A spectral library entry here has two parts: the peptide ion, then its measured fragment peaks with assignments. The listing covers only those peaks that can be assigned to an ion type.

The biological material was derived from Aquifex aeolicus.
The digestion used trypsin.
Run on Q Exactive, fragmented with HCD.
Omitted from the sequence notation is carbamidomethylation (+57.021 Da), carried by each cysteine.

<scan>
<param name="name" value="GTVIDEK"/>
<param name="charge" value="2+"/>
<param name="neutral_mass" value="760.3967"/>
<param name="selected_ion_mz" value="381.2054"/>
<mz>159.08 173.13 183.11 185.16 201.12 213.16 229.12 240.13 245.08 258.14 276.16 302.17 328.19 372.20 391.18 468.25 486.26 504.27 603.34</mz>
<i>355 203 88 257 97 132 92 471 71 685 732 57 87 140 676 61 49 999 865</i>
<ann>"b(2)" "internal TV-CO" "internal TV-H2O" "internal VI-CO" "internal TV" "internal VI" "internal ID" "b(3)-H2O" "internal DE" "b(3)" "y(2)" "y(5)(2+)" "internal VID" "parent-H2O(2+)" "y(3)" "b(5)-H2O" "b(5)" "y(4)" "y(5)"</ann>
</scan>
Chance of being right: 90%

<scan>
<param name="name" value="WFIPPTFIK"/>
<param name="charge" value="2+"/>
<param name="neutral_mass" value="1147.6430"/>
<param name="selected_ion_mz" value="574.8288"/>
<mz>159.09 260.20 306.16 334.15 407.27 443.23 556.31 565.83 605.37 684.40 702.42 815.50 962.57</mz>
<i>155 49 501 361 45 84 112 48 87 59 999 233 94</i>
<ann>"imm. W" "y(2)" "a(2)" "b(2)" "y(3)" "internal PPTF" "internal PPTFI" "parent-H2O(2+)" "y(5)" "y(6)-H2O" "y(6)" "y(7)" "y(8)"</ann>
</scan>
Chance of being right: 99%